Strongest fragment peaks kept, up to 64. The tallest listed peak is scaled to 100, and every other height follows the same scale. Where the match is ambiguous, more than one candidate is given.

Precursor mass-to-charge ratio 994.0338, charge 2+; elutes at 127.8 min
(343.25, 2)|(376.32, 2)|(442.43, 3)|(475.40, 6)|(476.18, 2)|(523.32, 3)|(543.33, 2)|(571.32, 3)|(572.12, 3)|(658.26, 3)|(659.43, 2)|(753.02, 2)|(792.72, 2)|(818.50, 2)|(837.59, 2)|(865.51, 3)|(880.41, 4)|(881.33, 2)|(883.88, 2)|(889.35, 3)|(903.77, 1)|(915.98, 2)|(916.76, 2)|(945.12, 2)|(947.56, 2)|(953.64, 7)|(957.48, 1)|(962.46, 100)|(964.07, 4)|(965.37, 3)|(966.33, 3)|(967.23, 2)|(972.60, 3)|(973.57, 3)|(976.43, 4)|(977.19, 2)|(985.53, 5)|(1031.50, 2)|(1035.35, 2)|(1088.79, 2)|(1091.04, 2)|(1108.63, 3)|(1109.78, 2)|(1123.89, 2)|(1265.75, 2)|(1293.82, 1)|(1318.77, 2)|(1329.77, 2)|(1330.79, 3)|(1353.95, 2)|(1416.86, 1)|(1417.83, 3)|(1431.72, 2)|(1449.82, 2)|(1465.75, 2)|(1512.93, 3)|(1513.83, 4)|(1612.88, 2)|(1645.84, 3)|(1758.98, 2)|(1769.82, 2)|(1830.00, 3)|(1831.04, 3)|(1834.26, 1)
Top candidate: (tmt)-LVQ(deam)SPNSFFM(ox)DVK(tmt)
Reliability: tentative, 55%
Labelled peaks: 343.25: b1, 376.32: y1, 442.43: b2, 475.40: y2, 571.32: b3, 658.26: b4, 659.43: b4 13C, 1329.77: y9, 1512.93: b11

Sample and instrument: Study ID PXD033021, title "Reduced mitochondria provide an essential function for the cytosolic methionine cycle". The sample was obtained from Paratrimastix pyriformis. The sample: material: cells; tmt channels: differential centrifugation subcellular fractions (LOPIT). Protease used: trypsin. Fragmentation by CID; spectra measured on Orbitrap Fusion. Fragment tolerance: 0.5 m/z.